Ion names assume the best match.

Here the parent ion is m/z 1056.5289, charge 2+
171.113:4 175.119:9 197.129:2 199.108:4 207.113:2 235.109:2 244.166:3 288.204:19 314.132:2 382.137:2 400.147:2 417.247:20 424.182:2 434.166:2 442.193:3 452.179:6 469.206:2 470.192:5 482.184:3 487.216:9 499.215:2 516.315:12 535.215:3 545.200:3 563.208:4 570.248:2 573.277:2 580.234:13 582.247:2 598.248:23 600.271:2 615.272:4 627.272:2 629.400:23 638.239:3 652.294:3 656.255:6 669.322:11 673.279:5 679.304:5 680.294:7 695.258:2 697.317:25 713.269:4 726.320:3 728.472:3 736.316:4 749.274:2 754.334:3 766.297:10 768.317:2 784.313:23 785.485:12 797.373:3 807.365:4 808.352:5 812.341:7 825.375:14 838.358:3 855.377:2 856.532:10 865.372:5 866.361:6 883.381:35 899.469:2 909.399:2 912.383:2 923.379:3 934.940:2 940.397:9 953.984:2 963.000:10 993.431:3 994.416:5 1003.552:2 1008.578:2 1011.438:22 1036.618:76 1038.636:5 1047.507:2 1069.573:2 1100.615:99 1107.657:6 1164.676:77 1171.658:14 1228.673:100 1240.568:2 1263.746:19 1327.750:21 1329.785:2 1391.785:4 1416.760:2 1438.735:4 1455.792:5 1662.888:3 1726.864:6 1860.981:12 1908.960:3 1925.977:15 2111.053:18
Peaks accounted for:
- y(1), 175.119
- y(2), 288.204
- y(3), 417.247
- y(4), 516.315
- y(5), 629.400
- y(6), 728.472
- y(7), 785.485
- y(8), 856.532
- y(9), 1003.552
- y(10), 1100.615
- y(11), 1171.658
- y(12), 1228.673
- y(13), 1327.750
- y(19), 1925.977
- y(10)-CH4SO, 1036.618
- y(11)-CH4SO, 1107.657
- y(12)-CH4SO, 1164.676
- y(13)-CH4SO, 1263.746
- y(19)-NH3, 1908.960
- b(5)-H2O, 482.184
- b(7)-H2O, 656.255
- b(9)-H2O, 866.361
- b(10)-H2O, 923.379
- b(11)-H2O, 994.416
- precursor-H2O++, 1047.507
Peptide candidates:
#1 ADPTDSSQ(-17.03)VGAPM(+15.99)AGVLVELR, probability 40%

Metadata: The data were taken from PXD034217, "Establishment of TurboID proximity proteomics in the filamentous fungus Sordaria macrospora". The sample originates from Sordaria macrospora. Recorded for this sample: material: mycelium; medium: Sordaria Westergaard's medium with 50 nM biotin and 40 mg/L arginine; time: 4 days growth; treatment: biotin boost 10 µM, 30 min; extract: biotin affinity purification (Strep-Tactin). The protease used was trypsin. Tandem mass spectra were obtained on Q Exactive HF. Peaks come from MaxQuant's processed lists, in which most multiply charged fragments are given as 1+.